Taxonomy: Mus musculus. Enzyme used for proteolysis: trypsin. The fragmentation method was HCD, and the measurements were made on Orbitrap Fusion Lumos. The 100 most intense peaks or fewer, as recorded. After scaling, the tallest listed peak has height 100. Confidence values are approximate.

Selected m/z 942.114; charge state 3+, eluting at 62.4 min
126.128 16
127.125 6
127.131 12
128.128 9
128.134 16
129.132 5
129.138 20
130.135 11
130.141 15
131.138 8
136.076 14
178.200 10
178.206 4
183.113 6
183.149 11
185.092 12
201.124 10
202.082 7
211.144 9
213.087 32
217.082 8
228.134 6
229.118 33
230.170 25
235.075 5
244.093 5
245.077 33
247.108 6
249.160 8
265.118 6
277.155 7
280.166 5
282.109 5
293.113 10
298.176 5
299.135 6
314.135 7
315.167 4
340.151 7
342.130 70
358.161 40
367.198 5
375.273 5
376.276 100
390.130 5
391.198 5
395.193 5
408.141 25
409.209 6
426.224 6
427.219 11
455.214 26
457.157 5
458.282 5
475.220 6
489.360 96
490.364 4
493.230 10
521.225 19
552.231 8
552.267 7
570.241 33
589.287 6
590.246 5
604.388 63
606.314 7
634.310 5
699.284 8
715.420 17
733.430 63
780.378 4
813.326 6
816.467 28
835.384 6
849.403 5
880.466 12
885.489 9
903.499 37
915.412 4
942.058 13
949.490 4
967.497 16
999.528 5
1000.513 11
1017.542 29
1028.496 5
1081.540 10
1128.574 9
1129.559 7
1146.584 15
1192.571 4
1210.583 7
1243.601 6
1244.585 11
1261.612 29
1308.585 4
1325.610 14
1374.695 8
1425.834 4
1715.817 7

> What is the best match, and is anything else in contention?
* LDEYLNSPLPDEIDENSM(+15.99)EDIK(+229.16) | 0.99

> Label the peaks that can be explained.
reporter 126.128
reporter 127.125
reporter 127.131
reporter 128.128
reporter 128.134
reporter 129.132
reporter 129.138
reporter 130.135
reporter 130.141
reporter 131.138
imm(Y) 136.076
internal PL-CO 183.149
internal SP 185.092
a(2) 201.124
internal NS 202.082
internal PL 211.144
internal PD 213.087
internal DE-CO 217.082
internal LN 228.134
b(2) 229.118
tag ion 230.170
internal SM(+15.99) 235.075
internal EN 244.093
internal DE 245.077
internal YL-CO 249.160
internal EY-CO 265.118
internal YL 277.155
internal SPL-H2O 280.166
internal EY 293.113
internal SPL 298.176
internal NSP 299.135
internal LNS 315.167
b(3)-H2O 340.151
internal PDE 342.130
b(3) 358.161
y(1) 376.276
internal DEY-H2O 390.130
internal YLN 391.198
internal DEY 408.141
internal LPDE 455.214
y(2) 489.360
y(2) iso1 490.364
a(4) 493.230
b(4) 521.225
internal PLPDE 552.267
internal PDEID 570.241
y(3) 604.388
a(5) 606.314
b(5) 634.310
internal PDEIDE 699.284
y(4)-H2O 715.420
y(4) 733.430
y(5)-CH4SO 816.467
b(7) 835.384
y(5) 880.466
y(6)-CH4SO 903.499
b(8)-NH3 915.412
y(6)-H2O 949.490
y(6) 967.497
y(7)-CH4SO 1017.542
b(9)-NH3 1028.496
y(7) 1081.540
y(8)-CH4SO 1146.584
y(8)-H2O 1192.571
y(8) 1210.583
y(9)-CH4SO 1261.612
y(9)-NH3 1308.585
y(9) 1325.610
y(10)-CH4SO 1374.695
y(13)-CH4SO 1715.817

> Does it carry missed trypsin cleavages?
There are none.